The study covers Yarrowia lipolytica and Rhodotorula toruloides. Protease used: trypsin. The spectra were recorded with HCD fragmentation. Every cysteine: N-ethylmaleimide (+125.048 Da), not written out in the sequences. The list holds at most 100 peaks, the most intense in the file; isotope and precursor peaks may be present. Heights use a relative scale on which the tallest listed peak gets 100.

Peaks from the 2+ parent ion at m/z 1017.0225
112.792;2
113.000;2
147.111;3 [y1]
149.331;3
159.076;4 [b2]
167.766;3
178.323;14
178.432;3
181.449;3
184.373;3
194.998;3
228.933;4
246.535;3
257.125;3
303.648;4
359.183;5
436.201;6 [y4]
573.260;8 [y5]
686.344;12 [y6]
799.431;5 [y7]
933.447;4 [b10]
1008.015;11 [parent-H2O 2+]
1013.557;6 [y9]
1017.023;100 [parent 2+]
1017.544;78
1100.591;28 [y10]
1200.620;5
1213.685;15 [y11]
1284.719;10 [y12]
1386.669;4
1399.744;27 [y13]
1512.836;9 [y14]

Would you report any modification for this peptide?
No modification to report.

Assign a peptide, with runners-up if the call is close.
ASSTSSIDALSTLILHSSDK
Posterior probability: 0.99

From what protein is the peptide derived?
FGENESH: predicted gene_4.104 protein (FGENESH: predicted gene_4.104, A0A0K3CD05, Rhodotorula toruloides), residues 429 to 448; it is shared, with other genes numbering 1.

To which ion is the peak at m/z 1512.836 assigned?
Ion y14 is the peak at m/z 1512.836: the last 14 residues (IDALSTLILHSSDK), charge 1+.

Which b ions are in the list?
b2 and b10.